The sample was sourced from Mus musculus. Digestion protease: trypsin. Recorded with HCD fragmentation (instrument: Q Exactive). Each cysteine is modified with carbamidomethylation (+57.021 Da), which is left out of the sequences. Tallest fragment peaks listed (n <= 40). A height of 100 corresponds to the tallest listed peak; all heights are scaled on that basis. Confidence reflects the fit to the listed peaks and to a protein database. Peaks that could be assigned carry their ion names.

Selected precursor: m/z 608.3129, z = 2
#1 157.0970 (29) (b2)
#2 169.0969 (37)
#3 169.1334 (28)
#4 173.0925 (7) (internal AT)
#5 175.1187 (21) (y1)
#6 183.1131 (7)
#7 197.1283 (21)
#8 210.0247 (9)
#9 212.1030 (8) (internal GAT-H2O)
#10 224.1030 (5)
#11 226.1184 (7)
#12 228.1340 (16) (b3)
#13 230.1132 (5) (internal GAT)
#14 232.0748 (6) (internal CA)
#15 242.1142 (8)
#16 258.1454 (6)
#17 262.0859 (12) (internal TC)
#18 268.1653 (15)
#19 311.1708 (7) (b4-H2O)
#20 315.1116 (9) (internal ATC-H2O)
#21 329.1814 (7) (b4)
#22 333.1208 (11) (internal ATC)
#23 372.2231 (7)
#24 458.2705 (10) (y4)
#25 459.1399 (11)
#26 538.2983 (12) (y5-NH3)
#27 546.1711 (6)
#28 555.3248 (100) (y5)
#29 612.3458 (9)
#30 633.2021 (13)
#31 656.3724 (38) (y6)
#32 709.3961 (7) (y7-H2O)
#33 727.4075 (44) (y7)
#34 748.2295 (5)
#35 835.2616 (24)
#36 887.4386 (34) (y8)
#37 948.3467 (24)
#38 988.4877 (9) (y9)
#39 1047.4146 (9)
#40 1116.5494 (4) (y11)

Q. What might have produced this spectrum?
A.
1. VGATCATPPSVR, 99%

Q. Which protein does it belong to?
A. Chondroadherin-like protein (Chadl, E9Q7T7), residues 696 to 707.